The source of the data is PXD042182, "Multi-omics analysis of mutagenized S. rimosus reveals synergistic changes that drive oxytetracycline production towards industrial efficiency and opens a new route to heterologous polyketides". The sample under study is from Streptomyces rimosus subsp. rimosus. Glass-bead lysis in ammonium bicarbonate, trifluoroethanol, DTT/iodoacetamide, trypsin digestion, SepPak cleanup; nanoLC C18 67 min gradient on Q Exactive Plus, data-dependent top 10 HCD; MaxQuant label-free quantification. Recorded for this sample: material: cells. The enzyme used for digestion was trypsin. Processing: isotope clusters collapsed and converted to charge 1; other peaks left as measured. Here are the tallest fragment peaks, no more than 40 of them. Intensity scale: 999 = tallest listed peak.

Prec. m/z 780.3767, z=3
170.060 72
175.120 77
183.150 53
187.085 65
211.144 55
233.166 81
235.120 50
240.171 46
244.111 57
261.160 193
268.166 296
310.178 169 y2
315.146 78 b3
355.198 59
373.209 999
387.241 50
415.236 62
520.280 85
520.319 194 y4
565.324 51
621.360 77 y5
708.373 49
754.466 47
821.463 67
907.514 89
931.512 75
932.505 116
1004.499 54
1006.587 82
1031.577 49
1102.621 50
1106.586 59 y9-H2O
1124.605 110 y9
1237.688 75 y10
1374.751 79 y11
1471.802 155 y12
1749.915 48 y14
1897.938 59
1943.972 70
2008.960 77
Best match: AGWQM[+15.9949]DYPHIENFLTPLYK (prob. 99%)
Matched intensity: 24%
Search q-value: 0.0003
From protein: Oligopeptide-binding protein OppA (oppA2, A0ABY3YZP0)
Species: Streptomyces rimosus
Observed mass: 2338.108 Da
Order not shown by the fragments: A1-W3, Q4-M5, D6-Y7, E11-L14, P16-L17, Y18-K19